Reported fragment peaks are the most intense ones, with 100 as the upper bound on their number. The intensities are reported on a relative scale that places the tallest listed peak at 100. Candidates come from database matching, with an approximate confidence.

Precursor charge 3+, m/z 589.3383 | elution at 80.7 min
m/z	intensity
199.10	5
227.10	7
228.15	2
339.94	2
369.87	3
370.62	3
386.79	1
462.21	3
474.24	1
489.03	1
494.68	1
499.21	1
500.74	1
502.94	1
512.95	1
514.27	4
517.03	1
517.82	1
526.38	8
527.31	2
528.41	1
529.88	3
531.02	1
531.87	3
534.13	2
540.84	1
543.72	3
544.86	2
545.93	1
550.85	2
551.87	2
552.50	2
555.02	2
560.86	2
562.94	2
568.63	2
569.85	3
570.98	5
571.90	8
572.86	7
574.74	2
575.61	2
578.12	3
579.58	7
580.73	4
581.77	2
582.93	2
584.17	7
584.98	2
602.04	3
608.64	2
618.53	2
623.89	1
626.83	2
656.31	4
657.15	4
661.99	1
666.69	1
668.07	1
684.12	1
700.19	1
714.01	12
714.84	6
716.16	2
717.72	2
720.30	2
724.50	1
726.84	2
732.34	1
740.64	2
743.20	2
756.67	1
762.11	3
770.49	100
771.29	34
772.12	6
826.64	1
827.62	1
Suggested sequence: LILDFLQAIHVAEQR
Assignment confidence: confident
Formula: C81H132N22O22 | Monoisotopic mass: 1764.9887 Da | Mass error: +2.5 ppm | Explained intensity: 38% | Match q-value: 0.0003 | Residues whose order the peaks leave open: F5-Q7, A8-R15
Ions assigned: b2 = 227.10; b3 = 339.94; y8^2+ = 462.21; y11^2+ = 656.31; y12^2+ = 714.01; y13^2+ = 770.49

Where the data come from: Cleavage enzyme: trypsin. Fragmentation technique: CID. MS2 resolution: low (0.5 m/z tolerance).